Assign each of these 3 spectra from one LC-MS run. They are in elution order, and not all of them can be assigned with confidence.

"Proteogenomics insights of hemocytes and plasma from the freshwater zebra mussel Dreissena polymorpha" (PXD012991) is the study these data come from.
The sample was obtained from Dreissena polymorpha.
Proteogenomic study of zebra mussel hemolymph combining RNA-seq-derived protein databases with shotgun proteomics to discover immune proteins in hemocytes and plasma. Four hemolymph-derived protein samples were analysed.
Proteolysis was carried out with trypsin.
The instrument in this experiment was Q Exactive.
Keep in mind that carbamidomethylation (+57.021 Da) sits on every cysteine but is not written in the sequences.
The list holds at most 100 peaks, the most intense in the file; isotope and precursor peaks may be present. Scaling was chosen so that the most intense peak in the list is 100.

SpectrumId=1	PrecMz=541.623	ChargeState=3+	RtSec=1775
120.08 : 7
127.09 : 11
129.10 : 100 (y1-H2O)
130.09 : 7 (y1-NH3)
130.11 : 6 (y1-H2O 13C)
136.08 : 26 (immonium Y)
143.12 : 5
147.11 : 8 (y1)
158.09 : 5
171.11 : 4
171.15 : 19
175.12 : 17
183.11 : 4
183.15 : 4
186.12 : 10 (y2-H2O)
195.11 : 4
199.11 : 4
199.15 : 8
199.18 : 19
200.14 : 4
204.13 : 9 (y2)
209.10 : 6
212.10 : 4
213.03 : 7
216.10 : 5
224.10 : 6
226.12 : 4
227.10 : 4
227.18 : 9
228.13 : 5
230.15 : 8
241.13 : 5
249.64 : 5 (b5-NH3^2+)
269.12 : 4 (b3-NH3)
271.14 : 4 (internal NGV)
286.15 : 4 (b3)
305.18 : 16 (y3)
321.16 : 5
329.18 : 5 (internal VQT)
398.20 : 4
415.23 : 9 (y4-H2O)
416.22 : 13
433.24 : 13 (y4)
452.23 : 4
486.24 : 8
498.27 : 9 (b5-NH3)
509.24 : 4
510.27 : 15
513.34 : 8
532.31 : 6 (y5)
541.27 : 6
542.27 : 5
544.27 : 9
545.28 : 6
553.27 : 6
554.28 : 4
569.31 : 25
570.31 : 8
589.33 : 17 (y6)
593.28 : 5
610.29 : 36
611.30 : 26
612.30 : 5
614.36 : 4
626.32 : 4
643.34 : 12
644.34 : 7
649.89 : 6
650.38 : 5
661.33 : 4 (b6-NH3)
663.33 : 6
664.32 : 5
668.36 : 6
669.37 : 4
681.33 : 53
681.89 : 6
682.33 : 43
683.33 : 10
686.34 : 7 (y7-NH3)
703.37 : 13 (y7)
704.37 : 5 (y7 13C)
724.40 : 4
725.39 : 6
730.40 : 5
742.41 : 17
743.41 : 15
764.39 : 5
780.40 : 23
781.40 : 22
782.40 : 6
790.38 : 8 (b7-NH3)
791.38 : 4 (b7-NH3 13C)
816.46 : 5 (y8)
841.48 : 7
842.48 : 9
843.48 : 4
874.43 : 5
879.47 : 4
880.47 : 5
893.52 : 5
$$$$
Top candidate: GGK[Carbamyl]TKYELNGVQTGK
Assignment confidence: 75%
Other candidates: GGKTK[Carbamyl]YELNGVQTGK (confidence 10%)
These differ only in where the modification sits.

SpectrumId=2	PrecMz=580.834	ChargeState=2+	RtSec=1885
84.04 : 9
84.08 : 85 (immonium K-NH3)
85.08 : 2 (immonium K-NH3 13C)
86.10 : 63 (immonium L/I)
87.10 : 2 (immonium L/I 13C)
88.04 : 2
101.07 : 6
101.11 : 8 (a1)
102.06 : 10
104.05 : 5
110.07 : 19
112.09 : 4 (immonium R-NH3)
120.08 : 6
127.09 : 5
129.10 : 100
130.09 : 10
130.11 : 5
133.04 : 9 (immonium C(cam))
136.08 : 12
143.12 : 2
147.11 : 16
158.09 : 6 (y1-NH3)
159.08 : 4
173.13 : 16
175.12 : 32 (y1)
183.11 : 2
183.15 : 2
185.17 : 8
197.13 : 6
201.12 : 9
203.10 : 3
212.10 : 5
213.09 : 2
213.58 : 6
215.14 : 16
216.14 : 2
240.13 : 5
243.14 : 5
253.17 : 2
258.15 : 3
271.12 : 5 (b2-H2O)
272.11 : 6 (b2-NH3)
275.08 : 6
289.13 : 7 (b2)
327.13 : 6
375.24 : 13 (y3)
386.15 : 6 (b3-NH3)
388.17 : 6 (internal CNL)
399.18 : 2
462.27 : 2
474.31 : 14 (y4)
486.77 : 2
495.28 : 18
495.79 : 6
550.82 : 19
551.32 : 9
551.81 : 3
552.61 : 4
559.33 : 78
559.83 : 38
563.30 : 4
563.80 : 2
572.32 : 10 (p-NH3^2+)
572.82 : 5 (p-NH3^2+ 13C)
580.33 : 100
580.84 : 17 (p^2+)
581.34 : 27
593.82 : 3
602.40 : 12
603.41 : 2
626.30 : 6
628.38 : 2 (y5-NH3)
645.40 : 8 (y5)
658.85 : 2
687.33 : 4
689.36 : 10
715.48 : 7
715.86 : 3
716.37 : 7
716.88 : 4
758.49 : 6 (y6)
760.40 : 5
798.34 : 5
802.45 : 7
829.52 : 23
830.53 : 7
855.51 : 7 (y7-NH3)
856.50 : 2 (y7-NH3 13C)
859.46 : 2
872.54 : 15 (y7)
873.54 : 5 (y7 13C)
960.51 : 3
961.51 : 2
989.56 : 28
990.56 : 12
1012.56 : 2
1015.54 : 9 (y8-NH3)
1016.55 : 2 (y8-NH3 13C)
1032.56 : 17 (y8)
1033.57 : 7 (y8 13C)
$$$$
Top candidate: KCNLK[Carbamyl]VSIR
Assignment confidence: 90%
Formula: C48H89N17O14S

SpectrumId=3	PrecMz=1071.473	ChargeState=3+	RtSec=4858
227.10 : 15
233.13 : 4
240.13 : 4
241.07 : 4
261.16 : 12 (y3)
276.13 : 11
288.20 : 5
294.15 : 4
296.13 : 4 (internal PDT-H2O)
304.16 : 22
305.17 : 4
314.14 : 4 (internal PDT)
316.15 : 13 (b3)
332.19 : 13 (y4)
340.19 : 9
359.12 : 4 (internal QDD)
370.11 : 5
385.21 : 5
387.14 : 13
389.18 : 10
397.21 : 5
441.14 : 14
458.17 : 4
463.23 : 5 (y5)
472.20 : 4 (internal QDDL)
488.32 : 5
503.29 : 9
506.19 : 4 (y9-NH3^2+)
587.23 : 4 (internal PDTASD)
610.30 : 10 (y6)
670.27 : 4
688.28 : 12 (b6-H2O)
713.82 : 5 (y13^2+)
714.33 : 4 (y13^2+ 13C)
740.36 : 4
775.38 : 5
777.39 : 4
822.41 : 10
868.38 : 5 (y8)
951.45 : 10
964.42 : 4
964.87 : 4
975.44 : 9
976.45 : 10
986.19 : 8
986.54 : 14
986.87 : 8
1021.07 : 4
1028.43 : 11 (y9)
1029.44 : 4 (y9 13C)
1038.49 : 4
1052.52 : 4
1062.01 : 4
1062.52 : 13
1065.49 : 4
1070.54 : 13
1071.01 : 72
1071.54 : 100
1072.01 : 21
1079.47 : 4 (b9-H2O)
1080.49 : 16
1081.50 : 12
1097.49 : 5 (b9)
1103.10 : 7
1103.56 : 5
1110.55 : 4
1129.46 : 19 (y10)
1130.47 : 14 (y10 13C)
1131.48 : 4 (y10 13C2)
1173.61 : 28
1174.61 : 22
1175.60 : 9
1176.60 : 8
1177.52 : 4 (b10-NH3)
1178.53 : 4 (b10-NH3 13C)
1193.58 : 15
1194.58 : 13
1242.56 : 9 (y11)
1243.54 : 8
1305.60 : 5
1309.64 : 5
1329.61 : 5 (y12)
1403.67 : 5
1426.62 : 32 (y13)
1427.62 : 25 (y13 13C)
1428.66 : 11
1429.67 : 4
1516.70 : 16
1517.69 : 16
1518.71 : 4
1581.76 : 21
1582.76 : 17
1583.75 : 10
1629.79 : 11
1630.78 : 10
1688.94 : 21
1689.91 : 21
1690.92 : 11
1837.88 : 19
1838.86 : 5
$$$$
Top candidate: SDLFQDDLYPDTASDTPSLTCEEFMAGGK picked at isotope +2
Assignment confidence: 99%
Formula: C137H204N32O53S2